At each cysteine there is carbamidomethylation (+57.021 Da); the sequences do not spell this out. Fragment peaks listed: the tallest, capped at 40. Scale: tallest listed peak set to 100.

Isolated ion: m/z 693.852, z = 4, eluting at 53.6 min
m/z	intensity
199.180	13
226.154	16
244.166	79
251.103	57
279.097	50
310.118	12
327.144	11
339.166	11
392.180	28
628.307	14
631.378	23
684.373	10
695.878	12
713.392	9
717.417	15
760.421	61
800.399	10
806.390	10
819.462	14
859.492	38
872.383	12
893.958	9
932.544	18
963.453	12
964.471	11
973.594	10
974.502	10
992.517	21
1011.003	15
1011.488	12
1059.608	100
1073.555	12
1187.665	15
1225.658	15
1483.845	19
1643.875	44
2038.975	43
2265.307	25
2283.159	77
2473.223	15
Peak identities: 244.166 [y2 +PK], 1483.845 [y13], 1643.875 [y14 +C], 279.097 [b2 +DY], 392.180 [b3 +L], 628.307 [b5 +VH], 872.383 [b7 +DE], 226.154 [y2-18], 251.103 [a2]
Likeliest peptide: DYLVHDEGSICKEGDIVRIESIPK
Estimated confidence: fairly high, 90%
Modified residues: only the fixed ones; Calculated mass: 2771.3800 Da; Bonds covered: 7 of 23; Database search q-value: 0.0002; From protein: Mitochondrial 37S ribosomal protein MRPS17 (CAALFM_C400660WA, Q59SJ6); Residues: 42-65; Protein's organism: Candida albicans; Measured neutral mass: 2771.379 Da

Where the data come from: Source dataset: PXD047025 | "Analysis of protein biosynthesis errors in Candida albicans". This one is from Candida albicans. Recorded for this sample: strain: T0; genotype: wild type; material: cells; medium: YPD; time: exponential phase (OD 1.0-1.5). Protease for the digest: trypsin. The mass spectrometer used for acquisition was Q Exactive.